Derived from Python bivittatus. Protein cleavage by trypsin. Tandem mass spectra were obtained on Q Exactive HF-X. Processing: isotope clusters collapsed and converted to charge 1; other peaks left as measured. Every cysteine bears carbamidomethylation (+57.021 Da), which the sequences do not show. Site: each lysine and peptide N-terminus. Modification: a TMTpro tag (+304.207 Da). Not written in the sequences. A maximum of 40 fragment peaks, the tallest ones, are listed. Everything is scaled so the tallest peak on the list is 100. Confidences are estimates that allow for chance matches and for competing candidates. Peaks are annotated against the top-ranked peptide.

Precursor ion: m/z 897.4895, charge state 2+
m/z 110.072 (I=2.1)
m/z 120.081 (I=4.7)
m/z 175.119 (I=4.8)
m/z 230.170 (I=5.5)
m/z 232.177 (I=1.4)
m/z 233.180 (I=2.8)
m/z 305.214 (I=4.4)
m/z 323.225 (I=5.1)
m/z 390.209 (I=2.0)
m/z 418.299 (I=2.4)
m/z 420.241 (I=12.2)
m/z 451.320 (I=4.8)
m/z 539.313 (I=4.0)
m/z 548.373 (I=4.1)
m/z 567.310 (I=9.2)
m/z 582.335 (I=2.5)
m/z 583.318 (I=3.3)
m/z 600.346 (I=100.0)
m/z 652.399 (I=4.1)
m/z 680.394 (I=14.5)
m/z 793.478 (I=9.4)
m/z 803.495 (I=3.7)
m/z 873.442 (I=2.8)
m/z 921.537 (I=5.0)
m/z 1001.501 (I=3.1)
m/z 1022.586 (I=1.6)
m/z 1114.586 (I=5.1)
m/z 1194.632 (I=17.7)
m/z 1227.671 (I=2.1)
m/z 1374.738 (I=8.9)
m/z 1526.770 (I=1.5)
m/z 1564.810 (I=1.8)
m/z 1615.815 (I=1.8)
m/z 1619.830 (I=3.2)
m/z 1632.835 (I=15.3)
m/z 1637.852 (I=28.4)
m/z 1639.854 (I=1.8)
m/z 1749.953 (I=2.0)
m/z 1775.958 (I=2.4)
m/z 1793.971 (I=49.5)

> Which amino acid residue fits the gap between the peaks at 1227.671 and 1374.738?
The difference is 147.067, which corresponds to phenylalanine (F), residue mass 147.068.

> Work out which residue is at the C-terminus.
It is arginine (R).

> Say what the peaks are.
175.119 [y1 +R] | 390.209 [y4 +GTG] | 600.346 [y6 +PL] | 873.442 [y9 +TGD] | 1001.501 [y10 +Q] | 1114.586 [y11 +I] | 1227.671 [y12 +I] | 1374.738 [y13 +F] | 420.241 [b1 +D] | 567.310 [b2 +F] | 680.394 [b3 +I] | 793.478 [b4 +I] | 921.537 [b5 +Q] | 1022.586 [b6 +T] | 1194.632 [b8 +GD] | 582.335 [y6-18] | 583.318 [y6-17] | 539.313 [a2] | 652.399 [a3] | 1793.971 [precursor] | 120.081 [immonium F] | 305.214 [whole tag]

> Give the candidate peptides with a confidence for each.
  DFIIQTGDPLGTGR	99%

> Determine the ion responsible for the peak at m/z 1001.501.
The signal at m/z 1001.501 is annotated y10: the last 10 residues (QTGDPLGTGR), charge 1+.

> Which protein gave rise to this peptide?
Peptidyl-prolyl cis-trans isomerase (PPIL4, A0A9F2Q333), residues 48 to 61.